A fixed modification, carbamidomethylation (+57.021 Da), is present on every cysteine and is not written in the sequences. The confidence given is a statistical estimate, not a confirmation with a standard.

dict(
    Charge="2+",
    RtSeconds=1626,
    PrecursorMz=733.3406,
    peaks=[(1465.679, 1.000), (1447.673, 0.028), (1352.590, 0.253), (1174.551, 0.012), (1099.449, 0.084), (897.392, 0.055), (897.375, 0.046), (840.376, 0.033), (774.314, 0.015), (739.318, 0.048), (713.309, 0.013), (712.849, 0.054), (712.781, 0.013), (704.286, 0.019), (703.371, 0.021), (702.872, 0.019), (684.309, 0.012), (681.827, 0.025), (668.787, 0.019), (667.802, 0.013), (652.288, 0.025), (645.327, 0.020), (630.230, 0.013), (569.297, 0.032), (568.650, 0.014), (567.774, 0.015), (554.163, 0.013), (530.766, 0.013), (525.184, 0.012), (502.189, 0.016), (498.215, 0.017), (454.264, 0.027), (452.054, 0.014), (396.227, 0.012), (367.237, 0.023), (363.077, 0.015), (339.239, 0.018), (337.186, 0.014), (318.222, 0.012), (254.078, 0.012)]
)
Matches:
  LPGVSDGTSYGRPC | 0.99
PTMs: only the fixed ones
Calculated monoisotopic mass: 1464.6667 Da
Matched intensity: 76%
Protein: MmcQ/YjbR family DNA-binding protein (CCNA_03539, A0A0H3CBU8)
Location: 15-28
Taxon: Caulobacter vibrioides
Measured neutral mass: 1464.667 Da
Termini: one end was not made by the enzyme
Residues the ladder does not order: P2-V4, Y10-C14
What each peak is:
652.288 → y5
739.318 → y6
840.376 → y7
897.392 → y8
1099.449 → y10
1352.590 → y13
367.237 → b4
454.264 → b5
569.297 → b6
667.802 → y13-H2O^2
339.239 → a4
1465.679 → prec

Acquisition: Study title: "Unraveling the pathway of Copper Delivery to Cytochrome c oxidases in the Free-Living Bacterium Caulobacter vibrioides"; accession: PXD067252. Sampled organism(s): Caulobacter vibrioides NA1000. Sample details: strain: NA1000; material: whole cells. For digestion, trypsin was used. MS/MS acquired on timsTOF Pro.